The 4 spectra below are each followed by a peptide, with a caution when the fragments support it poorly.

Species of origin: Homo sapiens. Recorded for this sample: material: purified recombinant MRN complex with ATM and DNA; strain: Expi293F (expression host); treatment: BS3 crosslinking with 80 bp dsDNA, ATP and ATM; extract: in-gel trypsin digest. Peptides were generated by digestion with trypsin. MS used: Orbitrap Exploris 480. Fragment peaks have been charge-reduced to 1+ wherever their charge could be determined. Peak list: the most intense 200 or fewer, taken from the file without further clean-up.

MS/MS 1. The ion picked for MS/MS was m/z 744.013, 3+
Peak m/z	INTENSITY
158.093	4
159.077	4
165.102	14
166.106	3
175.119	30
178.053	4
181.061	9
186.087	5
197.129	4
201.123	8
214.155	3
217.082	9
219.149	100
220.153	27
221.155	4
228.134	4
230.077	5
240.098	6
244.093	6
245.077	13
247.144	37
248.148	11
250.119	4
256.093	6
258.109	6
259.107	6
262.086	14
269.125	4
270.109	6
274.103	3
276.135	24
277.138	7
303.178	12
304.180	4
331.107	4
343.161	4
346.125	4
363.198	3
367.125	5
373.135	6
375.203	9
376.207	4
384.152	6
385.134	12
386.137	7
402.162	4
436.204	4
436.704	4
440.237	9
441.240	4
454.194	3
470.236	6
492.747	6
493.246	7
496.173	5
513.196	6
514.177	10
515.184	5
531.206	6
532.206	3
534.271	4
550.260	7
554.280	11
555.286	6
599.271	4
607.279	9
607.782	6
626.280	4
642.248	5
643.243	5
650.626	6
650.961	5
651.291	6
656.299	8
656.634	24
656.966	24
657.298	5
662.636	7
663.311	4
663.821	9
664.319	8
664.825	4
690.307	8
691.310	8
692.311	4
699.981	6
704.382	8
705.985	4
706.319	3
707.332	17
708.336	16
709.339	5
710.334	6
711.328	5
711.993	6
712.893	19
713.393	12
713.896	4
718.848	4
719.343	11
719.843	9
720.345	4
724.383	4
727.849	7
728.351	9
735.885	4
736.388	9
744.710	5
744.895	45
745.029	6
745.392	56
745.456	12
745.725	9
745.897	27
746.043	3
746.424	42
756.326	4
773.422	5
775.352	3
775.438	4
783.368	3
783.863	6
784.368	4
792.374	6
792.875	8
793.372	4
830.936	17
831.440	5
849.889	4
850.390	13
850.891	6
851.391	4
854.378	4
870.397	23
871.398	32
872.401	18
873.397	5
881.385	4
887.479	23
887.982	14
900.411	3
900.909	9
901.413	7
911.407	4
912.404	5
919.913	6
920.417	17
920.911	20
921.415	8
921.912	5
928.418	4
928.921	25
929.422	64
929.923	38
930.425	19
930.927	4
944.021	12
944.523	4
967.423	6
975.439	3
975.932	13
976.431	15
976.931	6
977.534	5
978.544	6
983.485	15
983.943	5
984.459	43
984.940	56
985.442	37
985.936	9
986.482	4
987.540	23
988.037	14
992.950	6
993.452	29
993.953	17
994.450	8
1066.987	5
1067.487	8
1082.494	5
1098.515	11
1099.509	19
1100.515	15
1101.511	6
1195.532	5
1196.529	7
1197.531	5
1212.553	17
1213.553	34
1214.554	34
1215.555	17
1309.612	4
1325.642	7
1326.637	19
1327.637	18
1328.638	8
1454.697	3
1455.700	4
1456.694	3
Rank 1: VFQGTDEQLNDLYH(+15.99)NHQR
Certainty: strong
Not ruled out: n/a
Formula: C95H140N30O33
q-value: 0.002
Peak assignments: 158.09: y1-17; 175.12: y1; 219.15: a2; 220.15: a2 isotope; 221.16: a2 2nd isotope; 247.14: b2; 248.15: b2 isotope; 256.09: internal GTD-18; 274.10: internal GTD; 303.18: y2; 304.18: y2 isotope; 343.16: internal LND; 346.13: internal TDE; 373.14: internal DEQ; 375.20: b3; 376.21: b3 isotope; 402.16: internal QGTD; 440.24: y3; 441.24: y3 isotope; 554.28: y4; 555.29: y4 isotope; 690.31: y5-17; 707.33: y5; 870.40: y6; 919.91: y15-17^2; 928.42: y15^2; 983.49: y7; 983.94: y16-17^2; 1098.52: y8; 1195.53: y9-17; 1196.53: y9-17 isotope; 1197.53: y9-17 2nd isotope; 1212.55: y9; 1325.64: y10

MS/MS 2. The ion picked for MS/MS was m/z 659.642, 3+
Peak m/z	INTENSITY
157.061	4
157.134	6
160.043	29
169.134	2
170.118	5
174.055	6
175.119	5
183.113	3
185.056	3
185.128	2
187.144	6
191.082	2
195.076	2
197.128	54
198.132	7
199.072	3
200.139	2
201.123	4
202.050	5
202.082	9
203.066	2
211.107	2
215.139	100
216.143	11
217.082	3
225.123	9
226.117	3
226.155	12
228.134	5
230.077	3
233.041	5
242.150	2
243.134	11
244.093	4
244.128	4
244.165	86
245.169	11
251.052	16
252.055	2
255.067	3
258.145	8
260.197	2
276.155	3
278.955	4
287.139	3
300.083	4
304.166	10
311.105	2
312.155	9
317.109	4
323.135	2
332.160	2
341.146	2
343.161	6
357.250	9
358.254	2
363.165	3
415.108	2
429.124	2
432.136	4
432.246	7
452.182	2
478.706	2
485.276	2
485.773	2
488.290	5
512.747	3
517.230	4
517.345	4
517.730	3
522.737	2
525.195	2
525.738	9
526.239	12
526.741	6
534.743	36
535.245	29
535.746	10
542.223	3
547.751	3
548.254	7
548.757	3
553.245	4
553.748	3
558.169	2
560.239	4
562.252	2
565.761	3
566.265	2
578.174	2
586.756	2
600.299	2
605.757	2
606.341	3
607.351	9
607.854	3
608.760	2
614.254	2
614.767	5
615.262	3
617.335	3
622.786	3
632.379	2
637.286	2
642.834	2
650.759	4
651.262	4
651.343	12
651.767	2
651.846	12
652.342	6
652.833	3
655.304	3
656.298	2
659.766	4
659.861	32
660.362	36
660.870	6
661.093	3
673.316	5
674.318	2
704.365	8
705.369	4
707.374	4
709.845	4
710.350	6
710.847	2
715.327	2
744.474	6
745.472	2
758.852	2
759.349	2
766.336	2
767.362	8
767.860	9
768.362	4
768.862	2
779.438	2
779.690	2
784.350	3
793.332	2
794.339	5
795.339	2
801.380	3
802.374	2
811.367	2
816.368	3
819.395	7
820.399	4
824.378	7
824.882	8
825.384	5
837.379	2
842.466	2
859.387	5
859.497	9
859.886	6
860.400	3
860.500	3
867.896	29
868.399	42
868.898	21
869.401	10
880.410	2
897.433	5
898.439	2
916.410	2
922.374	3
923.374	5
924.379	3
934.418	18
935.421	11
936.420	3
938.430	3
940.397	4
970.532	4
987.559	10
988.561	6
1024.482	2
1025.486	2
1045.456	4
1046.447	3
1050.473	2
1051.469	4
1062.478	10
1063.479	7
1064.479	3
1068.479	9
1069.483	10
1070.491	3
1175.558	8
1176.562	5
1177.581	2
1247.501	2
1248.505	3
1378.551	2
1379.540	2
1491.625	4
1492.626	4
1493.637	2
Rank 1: EISNN(+0.98)DKLQDDSEMLPK
Certainty: strong
Not ruled out: EISN(+0.98)NDKLQDDSEMLPK, very weak
The fragments leave the site open.
Formula: C81H133N21O34S
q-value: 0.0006
Peak assignments under the best match: 215.14: a2; 216.14: a2 isotope; 225.12: b2-18; 226.16: y2-18; 243.13: b2; 244.17: y2; 245.17: y2 isotope; 312.16: b3-18; 317.11: internal SNN(+0.98); 357.25: y3; 358.25: y3 isotope; 432.14: internal SNN(+0.98)D; 485.28: internal DKLQ; 488.29: y4; 522.74: y9-18^2; 617.34: y5; 637.29: b11^2; 704.37: y6; 705.37: y6 isotope; 709.85: y12^2; 710.35: y12^2 isotope; 710.85: y12^2 2nd isotope; 758.85: y13-17^2; 759.35: y13-17^2 isotope; 767.36: y13^2; 767.86: y13^2 isotope; 768.36: y13^2 2nd isotope; 768.86: y13^2 3rd isotope; 784.35: b7-18; 801.38: y7-18; 819.40: y7; 820.40: y7 isotope; 824.38: y14^2; 824.88: y14^2 isotope; 825.38: y14^2 2nd isotope; 859.39: y15-17^2; 859.89: y15-17^2 isotope; 867.90: y15^2; 868.40: y15^2 isotope; 868.90: y15^2 2nd isotope; 869.40: y15^2 3rd isotope; 897.43: b8-18; 898.44: b8-18 isotope; 916.41: y8-18; 934.42: y8; 935.42: y8 isotope; 936.42: y8 2nd isotope; 1045.46: y9-17; 1062.48: y9; 1063.48: y9 isotope; 1064.48: y9 2nd isotope; 1175.56: y10; 1176.56: y10 isotope

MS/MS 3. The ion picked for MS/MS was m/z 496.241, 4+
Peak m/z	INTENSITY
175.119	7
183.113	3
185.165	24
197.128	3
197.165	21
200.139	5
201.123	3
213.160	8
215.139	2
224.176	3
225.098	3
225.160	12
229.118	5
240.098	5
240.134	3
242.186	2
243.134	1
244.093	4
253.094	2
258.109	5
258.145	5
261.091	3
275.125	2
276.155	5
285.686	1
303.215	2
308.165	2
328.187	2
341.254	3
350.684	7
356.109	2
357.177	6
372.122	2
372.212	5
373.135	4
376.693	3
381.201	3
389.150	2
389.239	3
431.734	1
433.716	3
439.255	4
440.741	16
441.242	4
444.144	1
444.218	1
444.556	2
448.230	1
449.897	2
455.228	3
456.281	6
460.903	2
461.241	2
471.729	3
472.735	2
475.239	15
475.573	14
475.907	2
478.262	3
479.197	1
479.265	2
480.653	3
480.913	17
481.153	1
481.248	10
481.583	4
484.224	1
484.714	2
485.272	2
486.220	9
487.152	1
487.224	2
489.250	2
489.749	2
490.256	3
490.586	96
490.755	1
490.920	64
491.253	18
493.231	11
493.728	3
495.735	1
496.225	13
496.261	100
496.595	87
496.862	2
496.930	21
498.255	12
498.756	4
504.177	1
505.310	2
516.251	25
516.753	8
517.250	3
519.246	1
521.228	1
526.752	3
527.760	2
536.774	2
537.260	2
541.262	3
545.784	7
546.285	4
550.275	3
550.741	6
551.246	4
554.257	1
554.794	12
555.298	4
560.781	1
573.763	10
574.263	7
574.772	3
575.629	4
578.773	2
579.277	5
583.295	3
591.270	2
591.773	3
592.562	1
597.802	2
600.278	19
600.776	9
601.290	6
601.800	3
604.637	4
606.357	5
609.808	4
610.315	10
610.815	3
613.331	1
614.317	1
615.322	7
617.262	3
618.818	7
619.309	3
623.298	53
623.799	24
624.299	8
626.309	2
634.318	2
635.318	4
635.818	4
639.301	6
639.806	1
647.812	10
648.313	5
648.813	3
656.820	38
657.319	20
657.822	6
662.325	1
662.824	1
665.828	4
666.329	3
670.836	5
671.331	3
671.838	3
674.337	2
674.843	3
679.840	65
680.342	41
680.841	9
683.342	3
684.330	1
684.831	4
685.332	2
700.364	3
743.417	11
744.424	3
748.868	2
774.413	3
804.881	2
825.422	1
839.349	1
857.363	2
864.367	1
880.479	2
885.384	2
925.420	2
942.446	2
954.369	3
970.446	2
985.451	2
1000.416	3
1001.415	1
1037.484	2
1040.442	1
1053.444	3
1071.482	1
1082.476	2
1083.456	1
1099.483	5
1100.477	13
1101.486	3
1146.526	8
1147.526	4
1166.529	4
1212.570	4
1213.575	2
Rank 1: none found

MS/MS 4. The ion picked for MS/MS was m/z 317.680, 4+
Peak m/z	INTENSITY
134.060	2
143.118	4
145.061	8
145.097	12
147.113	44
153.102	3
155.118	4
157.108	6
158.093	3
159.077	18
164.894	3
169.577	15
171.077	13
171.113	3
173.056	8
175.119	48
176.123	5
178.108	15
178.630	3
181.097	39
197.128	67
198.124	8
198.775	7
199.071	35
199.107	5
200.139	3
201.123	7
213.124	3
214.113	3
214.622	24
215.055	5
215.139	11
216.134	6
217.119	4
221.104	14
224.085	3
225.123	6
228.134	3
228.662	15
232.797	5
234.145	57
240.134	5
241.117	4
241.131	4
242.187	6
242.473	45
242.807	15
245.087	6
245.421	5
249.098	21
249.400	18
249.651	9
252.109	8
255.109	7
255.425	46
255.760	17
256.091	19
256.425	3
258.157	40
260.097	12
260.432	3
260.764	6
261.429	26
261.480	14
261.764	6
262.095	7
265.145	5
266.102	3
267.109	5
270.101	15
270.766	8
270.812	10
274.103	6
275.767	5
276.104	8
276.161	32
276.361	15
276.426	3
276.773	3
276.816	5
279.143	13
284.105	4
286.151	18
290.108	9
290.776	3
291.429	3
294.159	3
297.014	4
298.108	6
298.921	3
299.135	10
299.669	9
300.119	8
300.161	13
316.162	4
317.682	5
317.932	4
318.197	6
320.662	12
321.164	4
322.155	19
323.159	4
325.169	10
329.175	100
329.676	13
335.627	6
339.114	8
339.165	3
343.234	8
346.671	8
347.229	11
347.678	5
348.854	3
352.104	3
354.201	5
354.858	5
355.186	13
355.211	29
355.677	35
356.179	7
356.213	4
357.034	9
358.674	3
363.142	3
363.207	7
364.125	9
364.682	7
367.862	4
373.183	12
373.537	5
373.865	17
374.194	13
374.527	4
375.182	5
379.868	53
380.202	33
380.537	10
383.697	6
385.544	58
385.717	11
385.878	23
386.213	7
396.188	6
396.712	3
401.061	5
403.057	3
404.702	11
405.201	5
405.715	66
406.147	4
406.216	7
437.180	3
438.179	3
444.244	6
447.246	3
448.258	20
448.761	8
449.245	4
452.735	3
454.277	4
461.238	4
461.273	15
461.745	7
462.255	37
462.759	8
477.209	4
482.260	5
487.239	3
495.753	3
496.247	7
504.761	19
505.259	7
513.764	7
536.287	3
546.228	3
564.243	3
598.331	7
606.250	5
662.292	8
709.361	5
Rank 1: LKE(+57.02)IEHNLSK
Certainty: weak
Not ruled out: (+57.02)-LKEIEHNLSK, very weak; LK(+57.02)EIEHNLSK, very weak; LKEIE(+57.02)HNLSK, very weak
The fragments leave the site open.
Peak assignments under the best match: 147.11: y1; 216.13: y2-18; 217.12: y2-17; 234.15: y2; 242.19: b2; 299.67: y5^2; 317.68: parent^4; 317.93: parent^4 isotope; 347.23: y3; 355.19: y6-18^2; 355.68: y6-17^2; 356.18: y6-17^2 isotope; 385.54: y9^3; 385.88: y9^3 isotope; 386.21: y9^3 2nd isotope; 444.24: y4-17; 452.74: b7-17^2; 461.27: y4; 504.76: y8-18^2; 505.26: y8-18^2 isotope; 513.76: y8^2; 598.33: y5; 709.36: y6-18